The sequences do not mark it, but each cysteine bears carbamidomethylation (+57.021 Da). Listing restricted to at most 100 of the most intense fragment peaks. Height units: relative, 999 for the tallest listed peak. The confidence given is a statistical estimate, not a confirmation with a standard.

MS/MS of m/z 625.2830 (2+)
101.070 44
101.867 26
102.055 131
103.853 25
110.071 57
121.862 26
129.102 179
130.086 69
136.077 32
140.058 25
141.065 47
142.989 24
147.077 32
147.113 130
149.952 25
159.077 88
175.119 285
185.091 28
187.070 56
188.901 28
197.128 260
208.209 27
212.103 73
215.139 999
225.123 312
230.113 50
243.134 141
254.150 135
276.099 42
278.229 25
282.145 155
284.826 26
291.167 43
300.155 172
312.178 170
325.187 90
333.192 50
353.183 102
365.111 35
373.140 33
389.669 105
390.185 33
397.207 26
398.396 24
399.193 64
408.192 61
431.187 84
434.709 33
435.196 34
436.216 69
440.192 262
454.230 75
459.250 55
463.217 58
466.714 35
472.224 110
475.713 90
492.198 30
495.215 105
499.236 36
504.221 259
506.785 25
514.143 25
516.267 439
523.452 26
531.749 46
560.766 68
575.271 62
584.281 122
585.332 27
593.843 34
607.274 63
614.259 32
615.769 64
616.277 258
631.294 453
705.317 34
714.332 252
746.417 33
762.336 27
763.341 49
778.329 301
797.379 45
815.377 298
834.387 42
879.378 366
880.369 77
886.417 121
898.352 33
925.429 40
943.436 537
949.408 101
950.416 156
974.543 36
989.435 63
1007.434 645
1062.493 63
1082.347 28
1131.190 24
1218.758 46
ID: ELGATM[+15.9949]DGFHR
Confidence: near certain, 99%
Modifications: oxidation on M6
Calculated monoisotopic mass: 1248.5557 Da
Error: -3.4 ppm
Protein: WASH complex subunit 5 (WASHC5, Q12768)
Protein positions: 743-753
Measured neutral mass: 1248.551 Da
Fragment matches:
ion	m/z
y1 +R	175.119
y2 +H	312.178
y3 +F	459.250
y4 +G	516.267
y5 +D	631.294
y6 +M[+15.9949]	778.329
y6++	389.669
y7 +T	879.378
y7++	440.192
y8 +A	950.416
y8++	475.713
y9 +G	1007.434
y9++	504.221
y10++ +L	560.766
b2 +EL	243.134
b3 +G	300.155
y4-NH3	499.236
y6-CH4SO	714.332
y7-CH4SO	815.377
y7-CH4SO++	408.192
y7-H2O++	431.187
y8-CH4SO	886.417
y9-CH4SO	943.436
y9-H2O	989.435
y9-CH4SO++	472.224
y9-H2O++	495.215
b2-H2O	225.123
b3-H2O	282.145
b4-H2O	353.183
b5-H2O	454.230
a1	102.055
a2	215.139
parent-H2O++	616.277
int(GAT-H2O)	212.103
int(GAT)	230.113
H immonium	110.071

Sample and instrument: Sample from Homo sapiens. The proteins had been digested by trypsin. Acquired with HCD fragmentation.